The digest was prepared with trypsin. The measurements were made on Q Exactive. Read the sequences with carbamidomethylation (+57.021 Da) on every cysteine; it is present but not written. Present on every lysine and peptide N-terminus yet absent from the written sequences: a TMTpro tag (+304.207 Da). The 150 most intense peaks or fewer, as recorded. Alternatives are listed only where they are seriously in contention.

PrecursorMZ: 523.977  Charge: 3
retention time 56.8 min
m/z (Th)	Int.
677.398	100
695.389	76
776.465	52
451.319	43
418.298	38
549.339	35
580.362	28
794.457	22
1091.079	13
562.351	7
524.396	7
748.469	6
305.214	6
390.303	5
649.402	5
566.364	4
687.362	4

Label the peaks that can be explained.
y1 (451.32) | y2 (580.36) | y3 (695.39) | y4 (794.46) | b1 (418.30) | b2 (549.34) | b3 (677.40) | b4 (776.47) | y2-H2O (562.35) | a1 (390.30) | a3 (649.40) | a4 (748.47) | whole tag (305.21)

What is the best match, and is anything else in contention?
IMQVVDEK
Estimated confidence: 99%
Lower-ranked matches: none close

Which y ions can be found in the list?
y1, y2, y3 and y4.

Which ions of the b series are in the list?
b1, b2, b3 and b4.